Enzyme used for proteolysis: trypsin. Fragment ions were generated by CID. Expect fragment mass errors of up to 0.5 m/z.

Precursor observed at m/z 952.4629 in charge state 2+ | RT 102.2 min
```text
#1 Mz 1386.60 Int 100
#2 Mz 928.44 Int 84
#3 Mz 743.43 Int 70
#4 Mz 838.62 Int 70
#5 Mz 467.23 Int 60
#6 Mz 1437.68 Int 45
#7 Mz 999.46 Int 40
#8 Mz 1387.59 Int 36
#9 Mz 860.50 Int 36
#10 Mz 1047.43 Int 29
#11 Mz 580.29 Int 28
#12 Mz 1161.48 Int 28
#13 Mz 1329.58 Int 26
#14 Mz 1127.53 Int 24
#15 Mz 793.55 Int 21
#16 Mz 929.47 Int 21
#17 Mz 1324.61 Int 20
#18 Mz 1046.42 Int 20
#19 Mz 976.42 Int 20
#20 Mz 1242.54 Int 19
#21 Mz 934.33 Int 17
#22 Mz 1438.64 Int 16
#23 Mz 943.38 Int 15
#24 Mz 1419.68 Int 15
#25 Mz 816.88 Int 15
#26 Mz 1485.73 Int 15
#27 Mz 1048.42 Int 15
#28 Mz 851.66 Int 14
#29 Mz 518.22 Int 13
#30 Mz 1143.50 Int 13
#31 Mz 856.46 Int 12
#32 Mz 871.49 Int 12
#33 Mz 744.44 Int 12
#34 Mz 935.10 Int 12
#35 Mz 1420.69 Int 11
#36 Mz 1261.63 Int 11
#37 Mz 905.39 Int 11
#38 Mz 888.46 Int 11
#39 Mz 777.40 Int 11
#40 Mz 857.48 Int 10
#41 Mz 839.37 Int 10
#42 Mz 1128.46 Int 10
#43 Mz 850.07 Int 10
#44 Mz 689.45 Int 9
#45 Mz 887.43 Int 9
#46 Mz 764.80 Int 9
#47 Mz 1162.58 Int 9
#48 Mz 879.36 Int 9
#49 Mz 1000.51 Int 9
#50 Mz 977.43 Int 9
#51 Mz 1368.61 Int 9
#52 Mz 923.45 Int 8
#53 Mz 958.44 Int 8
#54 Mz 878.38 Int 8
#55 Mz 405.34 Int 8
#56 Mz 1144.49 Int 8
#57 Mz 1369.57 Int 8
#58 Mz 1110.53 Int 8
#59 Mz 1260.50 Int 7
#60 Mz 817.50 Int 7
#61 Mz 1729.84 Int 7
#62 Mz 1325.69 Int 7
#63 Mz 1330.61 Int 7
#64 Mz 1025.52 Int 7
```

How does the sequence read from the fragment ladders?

For the precursor at m/z 952.4629 in charge state 2+, the neutral mass is 1902.911 Da.

y ladder from the C-terminus, baseline water + proton = 19.018:
y ion 467.23: +448.21 = unidentified residues
y ion 580.29: +113.06 = L/I
y ion 743.43: +163.14 = Y
y ion 871.49: +128.06 = K/Q
y ion 928.44: +56.95 = G
y ion 999.46: +71.02 = A
y ion 1127.53: +128.07 = K/Q
y ion 1242.54: +115.01 = D
y ion 1329.58: +87.04 = S
y ion 1386.60: +57.02 = G
y ion 1485.73: +99.13 = V
Gap between the last y ion and the whole peptide (MH+): 418.19 = unidentified residues

Reading from the N-terminal end, the b series starts at a proton (1.007):
b ion 518.22: +517.21 = unidentified residues
b ion 777.40: +259.18 = a gap that may be C(+57.02) + V, or K/Q + M (this step gives no order)
b ion 905.39: +127.99 = K/Q
b ion 976.42: +71.03 = A
b ion 1161.48: +185.06 = a gap that may be A + N, or G + K/Q (this step gives no order)
b ion 1324.61: +163.13 = Y
b ion 1437.68: +113.07 = L/I
b ion 1729.84: +292.16 = a gap that may be E + Y (this step gives no order)
Gap from the last b ion to MH+ - H2O: 156.07 = R

These steps get as far as [418.19 Da]VGSD(K/Q)AG(K/Q)YL[292.16 Da]R, leaving the gaps open. L is written for L/I.

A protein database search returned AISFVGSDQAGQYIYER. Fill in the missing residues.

Gap 418.19 -> AISF (418.222)
Gap 292.16 -> YE (292.106)
The whole peptide comes to 1902.911 Da, against 1902.911 measured.

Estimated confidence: almost certain
Fragment assignments:
m/z 467.23: y3
m/z 518.22: b5
m/z 580.29: y4
m/z 743.43: y5
m/z 744.44: y5 isotope
m/z 777.40: b8
m/z 816.88: y14^2
m/z 860.50: y15^2
m/z 871.49: y6
m/z 887.43: b9-H2O
m/z 888.46: b9-NH3
m/z 905.39: b9
m/z 928.44: y7
m/z 929.47: y7 isotope
m/z 943.38: precursor-H2O^2
m/z 958.44: b10-H2O
m/z 976.42: b10
m/z 977.43: b10 isotope
m/z 999.46: y8
m/z 1000.51: y8 isotope
m/z 1110.53: y9-NH3
m/z 1127.53: y9
m/z 1128.46: y9 isotope
m/z 1143.50: b12-H2O
m/z 1161.48: b12
m/z 1162.58: b12 isotope
m/z 1242.54: y10
m/z 1324.61: b13
m/z 1325.69: b13 isotope
m/z 1329.58: y11
m/z 1330.61: y11 isotope
m/z 1368.61: y12-H2O
m/z 1386.60: y12
m/z 1387.59: y12 isotope
m/z 1419.68: b14-H2O
m/z 1437.68: b14
m/z 1438.64: b14 isotope
m/z 1485.73: y13
m/z 1729.84: b16